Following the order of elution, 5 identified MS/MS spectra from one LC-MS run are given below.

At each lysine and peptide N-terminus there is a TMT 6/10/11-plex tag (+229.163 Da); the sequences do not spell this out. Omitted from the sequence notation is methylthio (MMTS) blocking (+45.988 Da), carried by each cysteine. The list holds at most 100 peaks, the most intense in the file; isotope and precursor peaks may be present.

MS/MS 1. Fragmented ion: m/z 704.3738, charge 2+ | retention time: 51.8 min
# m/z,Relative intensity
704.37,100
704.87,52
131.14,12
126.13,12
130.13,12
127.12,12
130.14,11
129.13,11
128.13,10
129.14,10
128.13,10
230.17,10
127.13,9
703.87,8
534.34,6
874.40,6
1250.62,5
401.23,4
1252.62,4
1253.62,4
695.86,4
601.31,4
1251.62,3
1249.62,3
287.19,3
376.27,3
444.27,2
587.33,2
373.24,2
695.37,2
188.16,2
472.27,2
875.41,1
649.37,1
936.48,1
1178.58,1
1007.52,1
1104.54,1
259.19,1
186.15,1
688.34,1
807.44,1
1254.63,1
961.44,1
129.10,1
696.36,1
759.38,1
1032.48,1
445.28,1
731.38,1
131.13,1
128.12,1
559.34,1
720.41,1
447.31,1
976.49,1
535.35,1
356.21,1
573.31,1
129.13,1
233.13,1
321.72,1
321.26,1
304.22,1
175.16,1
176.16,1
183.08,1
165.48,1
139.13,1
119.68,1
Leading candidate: GNAESADSAK
How sure: 99%
Chemical formula: C52[13C]8H100N14[15N]2O22
Theoretical neutral mass: 1406.7407 Da
Explained intensity: 89%
Assignments: p++ = 704.37; p++ iso1 = 704.87; reporter = 131.14; reporter = 126.13; reporter = 130.13; reporter = 127.12; reporter = 130.14; reporter = 129.13; reporter = 128.13; reporter = 129.14; reporter = 128.13; cleaved tag = 230.17; reporter = 127.13; y3 = 534.34; b7 = 874.40; b2 = 401.23; p-NH3++ = 695.86; b4 = 601.31; b1 = 287.19; y1 = 376.27; a3 = 444.27; a2 = 373.24; p-H2O++ = 695.37; b3 = 472.27; b7 iso1 = 875.41; y4 = 649.37; y7 = 936.48; y8 = 1007.52; a1 = 259.19; b5 = 688.34; y6 = 807.44; b8 = 961.44; p-NH3++ iso1 = 696.36; b6 = 759.38; b9 = 1032.48; a3 iso1 = 445.28; a6 = 731.38; reporter = 131.13; reporter = 128.12; y5 = 720.41; y2 = 447.31; y3 iso1 = 535.35; a4 = 573.31; reporter = 129.13

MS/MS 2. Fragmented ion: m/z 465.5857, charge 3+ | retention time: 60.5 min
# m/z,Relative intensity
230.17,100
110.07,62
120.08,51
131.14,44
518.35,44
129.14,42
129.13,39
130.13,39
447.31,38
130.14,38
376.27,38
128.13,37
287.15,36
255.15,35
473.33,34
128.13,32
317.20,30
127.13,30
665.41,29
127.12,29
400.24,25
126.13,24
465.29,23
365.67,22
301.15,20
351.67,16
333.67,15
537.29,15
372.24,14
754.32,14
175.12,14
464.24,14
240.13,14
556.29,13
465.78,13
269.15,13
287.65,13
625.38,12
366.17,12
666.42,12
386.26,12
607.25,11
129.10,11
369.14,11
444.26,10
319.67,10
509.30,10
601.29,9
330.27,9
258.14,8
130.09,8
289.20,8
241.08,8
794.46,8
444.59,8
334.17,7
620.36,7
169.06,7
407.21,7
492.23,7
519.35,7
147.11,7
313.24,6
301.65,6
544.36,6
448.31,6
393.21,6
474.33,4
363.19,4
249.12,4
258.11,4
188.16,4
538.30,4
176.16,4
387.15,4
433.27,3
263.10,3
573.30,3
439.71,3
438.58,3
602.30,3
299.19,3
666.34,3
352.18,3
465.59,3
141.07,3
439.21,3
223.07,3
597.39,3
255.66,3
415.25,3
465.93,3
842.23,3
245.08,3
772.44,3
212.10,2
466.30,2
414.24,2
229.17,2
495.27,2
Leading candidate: SM(ox)HEFAAK
How sure: 99%
Chemical formula: C56[13C]8H101N13[15N]2O17S
Theoretical neutral mass: 1393.7430 Da
Explained intensity: 64%
Assignments: cleaved tag = 230.17; imm. H = 110.07; imm. F = 120.08; reporter = 131.14; y3 = 518.35; reporter = 129.14; reporter = 129.13; reporter = 130.13; y2 = 447.31; reporter = 130.14; y1 = 376.27; reporter = 128.13; reporter = 128.13; b1 = 317.20; reporter = 127.13; y4 = 665.41; reporter = 127.12; b2-CH4SO = 400.24; reporter = 126.13; b4++ = 365.67; b3++ = 301.15; b3-CH4SO = 537.29; b4++ iso1 = 366.17; y4 iso1 = 666.42; p-CH4SO+++ = 444.26; b3 = 601.29; a1 = 289.20; y5 = 794.46; p-CH4SO+++ iso1 = 444.59; y3 iso1 = 519.35; b3++ iso1 = 301.65; y2 iso1 = 448.31; b3-CH4SO iso1 = 538.30; a3 = 573.30; b5++ iso1 = 439.71; b3 iso1 = 602.30; b4-CH4SO = 666.34; b5++ = 439.21

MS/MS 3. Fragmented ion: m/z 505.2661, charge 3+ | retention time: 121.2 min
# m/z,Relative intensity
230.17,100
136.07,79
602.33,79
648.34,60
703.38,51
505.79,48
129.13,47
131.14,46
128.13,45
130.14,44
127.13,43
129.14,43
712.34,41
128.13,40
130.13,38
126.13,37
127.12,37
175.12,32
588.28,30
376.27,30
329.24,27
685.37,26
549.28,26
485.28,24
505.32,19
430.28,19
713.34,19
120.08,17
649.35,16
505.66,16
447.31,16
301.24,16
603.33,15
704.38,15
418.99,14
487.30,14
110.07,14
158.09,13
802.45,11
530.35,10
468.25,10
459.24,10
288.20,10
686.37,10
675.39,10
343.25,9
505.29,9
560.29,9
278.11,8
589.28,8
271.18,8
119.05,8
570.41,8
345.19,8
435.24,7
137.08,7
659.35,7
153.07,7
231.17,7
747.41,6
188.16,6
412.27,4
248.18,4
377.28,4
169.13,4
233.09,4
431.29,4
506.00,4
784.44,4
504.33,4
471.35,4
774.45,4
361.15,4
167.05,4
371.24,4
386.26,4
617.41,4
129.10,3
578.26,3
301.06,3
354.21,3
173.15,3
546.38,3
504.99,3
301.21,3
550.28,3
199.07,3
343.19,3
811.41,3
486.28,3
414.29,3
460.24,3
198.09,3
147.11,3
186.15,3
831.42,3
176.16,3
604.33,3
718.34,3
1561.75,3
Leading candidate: VTGDTVYNM(ox)LR
How sure: 99%
Chemical formula: C62[13C]4H109N16[15N]O21S
Theoretical neutral mass: 1512.7809 Da
Explained intensity: 74%
Assignments: cleaved tag = 230.17; imm. Y = 136.07; b4 = 602.33; y5-CH4SO = 648.34; b5 = 703.38; reporter = 129.13; reporter = 131.14; reporter = 128.13; reporter = 130.14; reporter = 127.13; reporter = 129.14; y5 = 712.34; reporter = 128.13; reporter = 130.13; reporter = 126.13; reporter = 127.12; y1 = 175.12; b1 = 329.24; b5-H2O = 685.37; y4 = 549.28; y4-CH4SO = 485.28; b2 = 430.28; y5 iso1 = 713.34; y5-CH4SO iso1 = 649.35; a1 = 301.24; b4 iso1 = 603.33; b5 iso1 = 704.38; b3 = 487.30; y1-NH3 = 158.09; b6 = 802.45; y2 = 288.20; b5-H2O iso1 = 686.37; a5 = 675.39; int(YN) = 278.11; y2-NH3 = 271.18; y3 = 435.24; imm. Y iso1 = 137.08; cleaved tag iso1 = 231.17; y6-CH4SO = 747.41; b2-H2O = 412.27; b2 iso1 = 431.29; b6-H2O = 784.44; a6 = 774.45; y3-CH4SO = 371.24; y4 iso1 = 550.28; y6 = 811.41; y4-CH4SO iso1 = 486.28; b4 iso2 = 604.33

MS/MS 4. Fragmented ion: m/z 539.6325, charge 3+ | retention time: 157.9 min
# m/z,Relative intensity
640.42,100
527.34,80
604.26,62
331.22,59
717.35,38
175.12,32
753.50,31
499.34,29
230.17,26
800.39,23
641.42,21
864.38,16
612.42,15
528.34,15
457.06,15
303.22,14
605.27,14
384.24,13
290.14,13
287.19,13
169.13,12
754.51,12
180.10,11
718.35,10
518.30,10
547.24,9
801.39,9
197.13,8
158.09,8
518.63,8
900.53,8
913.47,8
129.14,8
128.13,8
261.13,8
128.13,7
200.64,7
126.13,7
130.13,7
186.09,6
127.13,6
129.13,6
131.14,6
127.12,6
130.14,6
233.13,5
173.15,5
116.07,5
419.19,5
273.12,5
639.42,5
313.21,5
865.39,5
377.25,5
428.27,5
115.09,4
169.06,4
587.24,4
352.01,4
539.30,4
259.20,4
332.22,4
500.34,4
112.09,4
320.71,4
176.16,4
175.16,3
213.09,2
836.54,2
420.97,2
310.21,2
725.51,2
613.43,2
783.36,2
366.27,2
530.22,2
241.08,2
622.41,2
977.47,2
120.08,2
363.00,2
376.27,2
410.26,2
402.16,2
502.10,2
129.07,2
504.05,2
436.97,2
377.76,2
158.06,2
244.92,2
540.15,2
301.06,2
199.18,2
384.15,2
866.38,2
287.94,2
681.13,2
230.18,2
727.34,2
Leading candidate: TPVLLM(ox)LGQEDR
How sure: 99%
Chemical formula: C67[13C]4H122N17[15N]O22S
Theoretical neutral mass: 1615.8806 Da
Explained intensity: 84%
Assignments: b4 = 640.42; b3 = 527.34; y5 = 604.26; b1 = 331.22; y6 = 717.35; y1 = 175.12; b5 = 753.50; a3 = 499.34; cleaved tag = 230.17; y7-CH4SO = 800.39; b4 iso1 = 641.42; y7 = 864.38; a4 = 612.42; b3 iso1 = 528.34; a1 = 303.22; y5 iso1 = 605.27; y2 = 290.14; int(PV-CO) = 169.13; b5 iso1 = 754.51; y6 iso1 = 718.35; p-CH4SO+++ = 518.30; y4 = 547.24; y7-CH4SO iso1 = 801.39; int(PV) = 197.13; y1-NH3 = 158.09; p-CH4SO+++ iso1 = 518.63; b6 = 900.53; y8-CH4SO = 913.47; reporter = 129.14; reporter = 128.13; int(LM(ox)) = 261.13; reporter = 128.13; reporter = 126.13; reporter = 130.13; int(GQ) = 186.09; reporter = 127.13; reporter = 129.13; reporter = 131.14; reporter = 127.12; reporter = 130.14; int(LM(ox)-CO) = 233.13; y3 = 419.19; y2-NH3 = 273.12; y7 iso1 = 865.39; b2 = 428.27; y5-NH3 = 587.24; b1 iso1 = 332.22; a3 iso1 = 500.34; imm. R-NH3 = 112.09; b6-CH4SO = 836.54; int(PVL) = 310.21; a5 = 725.51; a4 iso1 = 613.43; y4-NH3 = 530.22; b4-H2O = 622.41; y8 = 977.47; b2-H2O = 410.26; y3-NH3 = 402.16

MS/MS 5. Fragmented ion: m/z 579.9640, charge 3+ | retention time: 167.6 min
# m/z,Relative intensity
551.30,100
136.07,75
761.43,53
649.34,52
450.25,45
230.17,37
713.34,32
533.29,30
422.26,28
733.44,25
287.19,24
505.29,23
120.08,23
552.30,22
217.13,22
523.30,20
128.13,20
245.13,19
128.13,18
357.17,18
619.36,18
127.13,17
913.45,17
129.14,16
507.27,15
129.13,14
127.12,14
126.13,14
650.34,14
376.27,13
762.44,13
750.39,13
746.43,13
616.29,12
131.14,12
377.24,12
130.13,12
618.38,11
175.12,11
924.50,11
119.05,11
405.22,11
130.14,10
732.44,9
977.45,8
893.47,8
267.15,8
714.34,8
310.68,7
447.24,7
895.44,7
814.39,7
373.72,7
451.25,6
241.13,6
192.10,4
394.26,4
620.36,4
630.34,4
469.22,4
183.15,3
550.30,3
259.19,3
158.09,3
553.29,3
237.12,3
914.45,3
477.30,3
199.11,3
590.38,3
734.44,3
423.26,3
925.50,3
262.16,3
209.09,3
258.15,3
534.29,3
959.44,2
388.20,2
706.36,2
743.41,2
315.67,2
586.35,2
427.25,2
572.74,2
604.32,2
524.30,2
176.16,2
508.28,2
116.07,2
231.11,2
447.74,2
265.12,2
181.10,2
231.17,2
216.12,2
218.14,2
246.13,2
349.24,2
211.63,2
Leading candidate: GYTPIYTPFFM(ox)R
How sure: 99%
Chemical formula: C81[13C]4H121N16[15N]O20S
Theoretical neutral mass: 1736.8799 Da
Explained intensity: 80%
Assignments: b3 = 551.30; imm. Y = 136.07; b5 = 761.43; y5-CH4SO = 649.34; b2 = 450.25; cleaved tag = 230.17; y5 = 713.34; b3-H2O = 533.29; a2 = 422.26; a5 = 733.44; b1 = 287.19; imm. F = 120.08; b3 iso1 = 552.30; int(PF-CO) = 217.13; a3 = 523.30; reporter = 128.13; int(PF) = 245.13; reporter = 128.13; y5++ = 357.17; reporter = 127.13; y7-CH4SO = 913.45; reporter = 129.14; reporter = 129.13; reporter = 127.12; reporter = 126.13; y5-CH4SO iso1 = 650.34; b5 iso1 = 762.44; y6-CH4SO = 750.39; y4 = 616.29; reporter = 131.14; reporter = 130.13; y1 = 175.12; b6 = 924.50; y3-CH4SO = 405.22; reporter = 130.14; y7 = 977.45; y5 iso1 = 714.34; y6 = 814.39; b2 iso1 = 451.25; b4-H2O = 630.34; y3 = 469.22; a1 = 259.19; y1-NH3 = 158.09; int(YT-CO) = 237.12; y7-CH4SO iso1 = 914.45; int(TP) = 199.11; a5 iso1 = 734.44; a2 iso1 = 423.26; b6 iso1 = 925.50; y2-CH4SO = 258.15; b3-H2O iso1 = 534.29; y7-H2O = 959.44; a3 iso1 = 524.30; int(YT) = 265.12; int(TP-H2O) = 181.10; cleaved tag iso1 = 231.17; int(PF-CO) iso1 = 218.14; int(PF) iso1 = 246.13

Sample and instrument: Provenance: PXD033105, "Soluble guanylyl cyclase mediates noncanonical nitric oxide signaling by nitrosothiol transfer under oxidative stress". The study covers Mus musculus and Rattus norvegicus. The study asks how soluble guanylyl cyclase (GC1) alpha subunit transfers nitrosothiols to other proteins (transnitrosation) under oxidative stress, including to oxidized thioredoxin 1 and RhoA. Cysteine S-nitrosation targets were identified by TMT-labelled quantitative proteomics with biotin-switch enrichment of modified peptides. Digestion: trypsin. The instrument was Q Exactive HF.